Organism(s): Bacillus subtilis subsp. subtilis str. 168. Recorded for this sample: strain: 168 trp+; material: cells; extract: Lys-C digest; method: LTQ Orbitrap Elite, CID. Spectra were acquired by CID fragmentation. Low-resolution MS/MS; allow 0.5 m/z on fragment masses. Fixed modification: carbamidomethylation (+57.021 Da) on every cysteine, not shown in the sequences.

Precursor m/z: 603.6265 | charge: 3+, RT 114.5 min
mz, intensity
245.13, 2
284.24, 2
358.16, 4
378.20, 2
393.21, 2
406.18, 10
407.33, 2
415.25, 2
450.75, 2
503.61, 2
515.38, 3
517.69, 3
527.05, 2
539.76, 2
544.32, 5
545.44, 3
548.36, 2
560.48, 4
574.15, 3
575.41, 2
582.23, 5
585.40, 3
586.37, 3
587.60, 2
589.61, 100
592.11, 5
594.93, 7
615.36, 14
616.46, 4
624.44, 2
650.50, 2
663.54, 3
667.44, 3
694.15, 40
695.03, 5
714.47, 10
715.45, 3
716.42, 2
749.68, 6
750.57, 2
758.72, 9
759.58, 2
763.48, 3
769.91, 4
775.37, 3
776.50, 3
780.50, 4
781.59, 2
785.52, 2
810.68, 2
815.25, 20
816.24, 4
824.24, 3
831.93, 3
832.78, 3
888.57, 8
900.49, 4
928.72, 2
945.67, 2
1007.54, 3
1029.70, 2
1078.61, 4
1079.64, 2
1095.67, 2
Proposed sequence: [+43.0058]-HIEPFIEDAVAEMHK [90%]
Theoretical neutral mass: 1807.8563 Da; Explained intensity: 39%; Backbone bonds with an ion: 13 of 14; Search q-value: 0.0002; Precursor neutral mass: 1807.858 Da; Order not shown by the fragments: P4-F5
Annotated peaks:
284.24: y2
406.18: b3-NH3
407.33: b3-NH3 isotope
415.25: y3
515.38: y9^2+
544.32: y4
615.36: y5
616.46: y5 isotope
667.44: b5
694.15: y12^2+
714.47: y6
715.45: y6 isotope
758.72: y13^2+
780.50: b6
781.59: b6 isotope
785.52: y7
815.25: y14^2+
831.93: b14^2+
900.49: y8
1095.67: b9